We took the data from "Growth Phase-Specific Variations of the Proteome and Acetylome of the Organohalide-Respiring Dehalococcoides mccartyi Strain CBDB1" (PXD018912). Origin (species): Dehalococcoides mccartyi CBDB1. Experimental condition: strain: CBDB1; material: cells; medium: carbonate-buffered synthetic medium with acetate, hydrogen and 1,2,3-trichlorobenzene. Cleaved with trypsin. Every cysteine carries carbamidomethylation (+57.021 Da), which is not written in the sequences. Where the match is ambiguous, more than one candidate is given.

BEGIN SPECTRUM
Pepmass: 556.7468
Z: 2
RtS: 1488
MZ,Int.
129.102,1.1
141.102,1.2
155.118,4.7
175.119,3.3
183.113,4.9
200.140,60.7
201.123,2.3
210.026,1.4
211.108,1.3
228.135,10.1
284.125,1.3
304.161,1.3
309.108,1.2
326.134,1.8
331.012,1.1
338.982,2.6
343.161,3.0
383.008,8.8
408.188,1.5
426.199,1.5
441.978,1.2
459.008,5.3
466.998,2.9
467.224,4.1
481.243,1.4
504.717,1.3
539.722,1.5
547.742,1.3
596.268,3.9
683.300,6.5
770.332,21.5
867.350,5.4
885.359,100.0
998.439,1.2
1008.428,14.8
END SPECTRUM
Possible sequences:
1. NIDSSEYER (0.99)
Formula: C45H69N13O20 | Calculated mass: 1111.4782 Da | Bonds covered: 8 of 8 | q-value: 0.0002 | Protein match: Chorismate synthase (aroC, Q3ZZI6) | Protein's organism: Dehalococcoides mccartyi | Observed mass: 1111.479 Da | Order taken from the database: none
Peaks accounted for: 175.119: y1, 304.161: y2, 467.224: y3, 596.268: y4, 683.300: y5, 770.332: y6, 885.359: y7, 998.439: y8, 228.135: b2, 343.161: b3, 867.350: y7-H2O, 211.108: b2-NH3, 326.134: b3-NH3, 200.140: a2, 547.742: precursor-H2O++